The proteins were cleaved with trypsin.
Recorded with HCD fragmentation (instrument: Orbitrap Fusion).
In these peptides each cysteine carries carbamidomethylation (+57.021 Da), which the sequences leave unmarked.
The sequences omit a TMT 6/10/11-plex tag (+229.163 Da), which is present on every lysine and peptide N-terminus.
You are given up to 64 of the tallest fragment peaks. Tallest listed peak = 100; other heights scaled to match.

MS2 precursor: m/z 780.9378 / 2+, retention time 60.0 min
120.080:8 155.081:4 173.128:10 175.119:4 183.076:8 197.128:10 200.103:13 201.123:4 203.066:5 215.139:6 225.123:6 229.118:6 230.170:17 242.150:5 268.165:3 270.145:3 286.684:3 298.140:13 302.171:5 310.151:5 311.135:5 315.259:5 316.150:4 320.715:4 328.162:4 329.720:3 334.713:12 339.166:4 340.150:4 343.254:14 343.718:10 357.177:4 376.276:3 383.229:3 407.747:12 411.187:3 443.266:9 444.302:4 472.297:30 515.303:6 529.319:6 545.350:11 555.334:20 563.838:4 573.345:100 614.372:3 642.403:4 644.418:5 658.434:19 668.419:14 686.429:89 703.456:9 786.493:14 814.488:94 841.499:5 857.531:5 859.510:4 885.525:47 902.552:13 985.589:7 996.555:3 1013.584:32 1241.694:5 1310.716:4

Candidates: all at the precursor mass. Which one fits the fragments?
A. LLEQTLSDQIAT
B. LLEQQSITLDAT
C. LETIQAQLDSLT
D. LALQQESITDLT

Best fit: C

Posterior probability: 0.99
Identified fragments: 573.345 b3, 814.488 b5, 686.429 b4, 885.525 b6, 1013.584 b7, 472.297 b2, 555.334 b3-18, 658.434 a4, 230.170 cleaved tag, 343.254 b1, 668.419 b4-18, 786.493 a5, 200.103 internal QA, 298.140 internal LDS-18, 545.350 a3, 173.128 internal SL-28, 985.589 a7, 215.139 y2-18, 229.118 internal LD, 203.066 internal DS, 302.171 y3-18, 315.259 a1, 857.531 a6, 242.150 internal IQ, 1241.694 b9, 316.150 internal LDS, 201.123 internal SL, 328.162 internal QAQ, 1310.716 b10-18, 357.177 internal QLD, 444.302 a2, 996.555 b7-17